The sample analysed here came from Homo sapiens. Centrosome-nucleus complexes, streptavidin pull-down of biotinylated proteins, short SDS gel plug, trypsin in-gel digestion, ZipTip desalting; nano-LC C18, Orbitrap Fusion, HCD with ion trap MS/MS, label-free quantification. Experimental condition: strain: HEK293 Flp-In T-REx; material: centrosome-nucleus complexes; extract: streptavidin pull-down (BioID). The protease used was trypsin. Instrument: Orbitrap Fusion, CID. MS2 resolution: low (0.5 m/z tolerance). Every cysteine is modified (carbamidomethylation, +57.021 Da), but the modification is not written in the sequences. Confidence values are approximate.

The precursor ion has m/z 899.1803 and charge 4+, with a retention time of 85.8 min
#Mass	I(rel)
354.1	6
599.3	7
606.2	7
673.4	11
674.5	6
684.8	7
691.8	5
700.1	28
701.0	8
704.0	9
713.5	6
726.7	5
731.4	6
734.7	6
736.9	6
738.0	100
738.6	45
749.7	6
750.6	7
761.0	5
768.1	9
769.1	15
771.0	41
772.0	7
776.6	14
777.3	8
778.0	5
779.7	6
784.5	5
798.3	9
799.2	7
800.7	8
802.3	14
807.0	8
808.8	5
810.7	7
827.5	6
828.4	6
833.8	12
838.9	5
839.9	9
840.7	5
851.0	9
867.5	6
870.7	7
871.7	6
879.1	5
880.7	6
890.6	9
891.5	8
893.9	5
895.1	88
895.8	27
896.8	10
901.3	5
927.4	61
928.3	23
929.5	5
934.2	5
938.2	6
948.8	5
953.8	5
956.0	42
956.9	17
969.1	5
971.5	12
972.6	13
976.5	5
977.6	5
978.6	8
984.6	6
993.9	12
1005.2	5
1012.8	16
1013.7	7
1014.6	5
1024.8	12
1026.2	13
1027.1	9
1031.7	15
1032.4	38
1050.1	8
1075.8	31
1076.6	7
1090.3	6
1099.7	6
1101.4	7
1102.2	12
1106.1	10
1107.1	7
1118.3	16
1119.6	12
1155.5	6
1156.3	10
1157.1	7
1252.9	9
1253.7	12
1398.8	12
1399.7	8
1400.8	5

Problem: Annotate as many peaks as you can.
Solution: b3-NH3 354.1, b6-NH3 599.3, y6 673.4, y6 isotope 674.5, y12++ 700.1, b8-H2O 798.3, y18++ 927.4, y28+++ 956.0, y29+++ 993.9, y31+++ 1031.7, y33+++ 1118.3, b12 or y34+++ 1156.3, y12 1398.8, y12 isotope 1399.7

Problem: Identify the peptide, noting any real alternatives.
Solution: QLEMGGLSPAGDM[+15.9949]SHVDAAAAAVPLSYQHPSVDQK
Confidence in the match: 90%
Not ruled out: QLEM[+15.9949]GGLSPAGDMSHVDAAAAAVPLSYQHPSVDQK 10%

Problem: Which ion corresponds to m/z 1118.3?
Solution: The ion y33+++ gives the peak at m/z 1118.3; it corresponds to the last 33 residues (EMGGLSPAGDMSHVDAAAAAVPLSYQHPSVDQK), charge 3+.

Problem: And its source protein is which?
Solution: Centriole and centriolar satellite protein OFD1 (OFD1, O75665), residues 837 to 871.

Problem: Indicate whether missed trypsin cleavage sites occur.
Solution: None present.

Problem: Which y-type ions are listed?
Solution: y6, y12, y18, y28, y29, y31 and y33.